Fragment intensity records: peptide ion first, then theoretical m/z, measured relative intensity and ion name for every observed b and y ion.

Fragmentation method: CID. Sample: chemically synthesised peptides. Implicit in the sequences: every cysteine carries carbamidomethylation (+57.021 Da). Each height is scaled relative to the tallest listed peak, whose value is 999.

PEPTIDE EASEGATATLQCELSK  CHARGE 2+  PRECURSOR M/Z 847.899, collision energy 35
1) (347.229, 53) (y_3)
2) (417.162, 18) (b_4)
3) (476.271, 70) (y_4)
4) (545.220, 88) (b_6)
5) (611.311, 53) (y_11²⁺)
6) (636.302, 421) (y_5)
7) (646.268, 105) (b_7)
8) (704.343, 210) (y_13²⁺)
9) (717.305, 158) (b_8)
10) (747.859, 263) (y_14²⁺)
11) (764.361, 596) (y_6)
12) (783.377, 105) (y_15²⁺)
13) (818.353, 105) (b_9)
14) (877.445, 473) (y_7)
15) (931.437, 88) (b_10)
16) (978.492, 999) (y_8)
17) (1049.530, 631) (y_9)
18) (1059.495, 105) (b_11)
19) (1150.577, 771) (y_10)
20) (1219.526, 35) (b_12)
21) (1221.614, 123) (y_11)
22) (1278.636, 263) (y_12)
23) (1348.568, 53) (b_13)
24) (1407.678, 35) (y_13)
25) (1461.653, 88) (b_14)
26) (1494.710, 18) (y_14)
27) (1548.685, 53) (b_15)

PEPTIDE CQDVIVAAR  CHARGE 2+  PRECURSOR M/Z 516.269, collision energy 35
1) (175.119, 80) (y_1)
2) (246.156, 140) (y_2)
3) (289.096, 290) (b_2)
4) (317.193, 410) (y_3)
5) (372.224, 20) (y_7²⁺)
6) (404.123, 290) (b_3)
7) (416.262, 709) (y_4)
8) (436.253, 40) (y_8²⁺)
9) (503.192, 440) (b_4)
10) (529.346, 999) (y_5)
11) (616.276, 200) (b_5)
12) (628.414, 300) (y_6)
13) (715.344, 120) (b_6)
14) (743.441, 919) (y_7)
15) (786.381, 50) (b_7)
16) (857.419, 40) (b_8)
17) (871.500, 20) (y_8)

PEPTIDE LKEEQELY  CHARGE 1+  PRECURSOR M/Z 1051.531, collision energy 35
1) (371.229, 50) (b_3)
2) (500.271, 50) (b_4)
3) (552.266, 20) (y_4)
4) (628.330, 90) (b_5)
5) (757.373, 280) (b_6)
6) (870.457, 999) (b_7)
7) (938.447, 20) (y_7)

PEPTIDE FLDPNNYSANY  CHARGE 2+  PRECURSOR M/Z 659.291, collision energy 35
1) (261.160, 70) (b_2)
2) (296.124, 240) (y_2)
3) (367.161, 80) (y_3)
4) (376.187, 250) (b_3)
5) (454.193, 649) (y_4)
6) (473.239, 20) (b_4)
7) (587.282, 80) (b_5)
8) (617.257, 370) (y_5)
9) (701.325, 500) (b_6)
10) (731.299, 70) (y_6)
11) (845.342, 30) (y_7)
12) (864.389, 999) (b_7)
13) (942.395, 240) (y_8)
14) (951.421, 160) (b_8)
15) (1022.458, 280) (b_9)
16) (1057.422, 20) (y_9)
17) (1136.501, 350) (b_10)

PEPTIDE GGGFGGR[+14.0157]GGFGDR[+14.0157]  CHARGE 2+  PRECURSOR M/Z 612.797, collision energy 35
1) (189.135, 270) (y_1)
2) (304.162, 10) (y_2)
3) (311.651, 20) (y_6²⁺)
4) (319.140, 20) (b_4)
5) (330.664, 20) (b_8²⁺)
6) (359.175, 20) (b_9²⁺)
7) (361.183, 30) (y_3)
8) (376.162, 30) (b_5)
9) (396.709, 20) (y_7²⁺)
10) (425.220, 20) (y_8²⁺)
11) (432.709, 10) (b_10²⁺)
12) (433.183, 30) (b_6)
13) (453.731, 40) (y_9²⁺)
14) (508.251, 40) (y_4)
15) (518.733, 30) (b_12²⁺)
16) (527.265, 70) (y_10²⁺)
17) (555.776, 120) (y_11²⁺)
18) (565.273, 80) (y_5)
19) (584.286, 80) (y_12²⁺)
20) (603.300, 569) (b_7)
21) (622.294, 280) (y_6)
22) (660.321, 30) (b_8)
23) (717.343, 30) (b_9)
24) (864.411, 50) (b_10)
25) (906.454, 10) (y_9)
26) (921.433, 40) (b_11)
27) (1036.459, 999) (b_12)
28) (1053.522, 40) (y_10)

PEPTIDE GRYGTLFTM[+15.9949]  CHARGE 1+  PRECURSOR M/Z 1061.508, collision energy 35
1) (377.193, 30) (b_3)
2) (414.169, 70) (y_3)
3) (434.215, 20) (b_4)
4) (527.253, 60) (y_4)
5) (535.262, 70) (b_5)
6) (628.301, 20) (y_5)
7) (648.346, 110) (b_6)
8) (795.415, 150) (b_7)
9) (848.386, 120) (y_7)
10) (896.462, 999) (b_8)
11) (1004.487, 20) (y_8)

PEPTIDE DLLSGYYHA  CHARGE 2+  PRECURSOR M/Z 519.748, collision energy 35
1) (227.114, 40) (y_2)
2) (229.118, 370) (b_2)
3) (342.202, 340) (b_3)
4) (390.177, 70) (y_3)
5) (405.693, 210) (y_7²⁺)
6) (429.234, 200) (b_4)
7) (462.235, 40) (y_8²⁺)
8) (475.224, 110) (b_8²⁺)
9) (486.256, 50) (b_5)
10) (553.241, 70) (y_4)
11) (610.262, 370) (y_5)
12) (649.319, 50) (b_6)
13) (697.294, 999) (y_6)
14) (810.378, 589) (y_7)
15) (812.383, 30) (b_7)

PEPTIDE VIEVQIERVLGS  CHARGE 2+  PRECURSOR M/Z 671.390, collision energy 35
1) (213.160, 20) (b_2)
2) (276.155, 50) (y_3)
3) (342.202, 40) (b_3)
4) (375.224, 30) (y_4)
5) (441.271, 30) (b_4)
6) (484.282, 370) (b_8²⁺)
7) (531.325, 70) (y_5)
8) (533.816, 999) (b_9²⁺)
9) (565.314, 10) (y_10²⁺)
10) (569.329, 130) (b_5)
11) (590.358, 959) (b_10²⁺)
12) (618.869, 709) (b_11²⁺)
13) (660.367, 50) (y_6)
14) (682.413, 30) (b_6)
15) (773.452, 50) (y_7)
16) (811.456, 50) (b_7)
17) (901.510, 60) (y_8)
18) (967.557, 170) (b_8)
19) (1000.579, 30) (y_9)
20) (1066.625, 699) (b_9)
21) (1129.621, 50) (y_10)
22) (1179.710, 110) (b_10)

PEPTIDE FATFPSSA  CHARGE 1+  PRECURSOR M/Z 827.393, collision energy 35
1) (264.119, 10) (y_3)
2) (320.160, 20) (b_3)
3) (361.172, 999) (y_4)
4) (467.229, 50) (b_4)
5) (508.240, 230) (y_5)
6) (564.282, 40) (b_5)
7) (609.288, 120) (y_6)
8) (651.314, 50) (b_6)
9) (738.346, 190) (b_7)

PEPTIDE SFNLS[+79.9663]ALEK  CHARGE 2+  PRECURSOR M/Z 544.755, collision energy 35
1) (230.642, 10) (y_4²⁺)
2) (235.108, 330) (b_2)
3) (276.155, 110) (y_2)
4) (314.141, 20) (y_5²⁺)
5) (349.151, 180) (b_3)
6) (370.683, 50) (y_6²⁺)
7) (389.239, 80) (y_3)
8) (427.705, 170) (y_7²⁺)
9) (460.277, 220) (y_4)
10) (462.235, 190) (b_4)
11) (501.239, 130) (y_8²⁺)
12) (627.275, 509) (y_5)
13) (629.233, 20) (b_5)
14) (700.270, 40) (b_6)
15) (740.359, 230) (y_6)
16) (813.354, 40) (b_7)
17) (854.402, 999) (y_7)
18) (942.397, 90) (b_8)